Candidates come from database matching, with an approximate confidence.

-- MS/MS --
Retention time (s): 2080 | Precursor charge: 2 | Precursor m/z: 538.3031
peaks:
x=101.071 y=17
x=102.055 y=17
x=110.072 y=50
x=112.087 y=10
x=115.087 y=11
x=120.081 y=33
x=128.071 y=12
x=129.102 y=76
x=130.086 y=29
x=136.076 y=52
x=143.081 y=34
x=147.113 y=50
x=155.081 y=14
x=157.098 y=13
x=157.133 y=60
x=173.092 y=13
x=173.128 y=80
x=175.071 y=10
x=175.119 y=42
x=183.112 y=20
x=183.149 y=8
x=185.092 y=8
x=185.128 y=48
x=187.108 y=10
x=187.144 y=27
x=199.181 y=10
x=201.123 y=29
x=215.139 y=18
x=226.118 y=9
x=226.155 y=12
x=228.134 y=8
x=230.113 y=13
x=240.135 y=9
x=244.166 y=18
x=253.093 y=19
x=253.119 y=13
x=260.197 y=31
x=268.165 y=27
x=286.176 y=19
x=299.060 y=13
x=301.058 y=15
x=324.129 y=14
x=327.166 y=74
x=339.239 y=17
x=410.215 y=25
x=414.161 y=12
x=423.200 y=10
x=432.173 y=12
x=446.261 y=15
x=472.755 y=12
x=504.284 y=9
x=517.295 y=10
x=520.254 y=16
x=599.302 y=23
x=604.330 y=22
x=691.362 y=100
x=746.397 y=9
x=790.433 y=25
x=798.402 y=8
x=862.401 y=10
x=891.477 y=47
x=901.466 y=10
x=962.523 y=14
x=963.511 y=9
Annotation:
- 691.362: y7
- 129.102: y1-H2O
- 157.133: a2
- 147.113: y1
- 185.128: b2
- 891.477: y9
- 260.197: y2
- 130.086: y1-NH3
- 268.165: b3-H2O
- 790.433: y8
- 604.330: y6
- 286.176: b3
- 102.055: Imm-E
- 446.261: y4
- 962.523: y10
- 472.755: y10-H2O++
- 517.295: y5
- 798.402: b9-H2O
Plausible peptides: {"LATVSSAGEIK": "99%"}
Mods: none
Intensity explained: 40%
Cleavages seen: 9 of 10
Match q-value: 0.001
Neutral mass: 1074.592 Da
Cleavage: one end was not made by the enzyme
Residues the ladder does not order: G8-E9

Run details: The biological material was derived from Drosophila melanogaster. Digestion protease: trypsin. Instrument and fragmentation method: Q Exactive, HCD.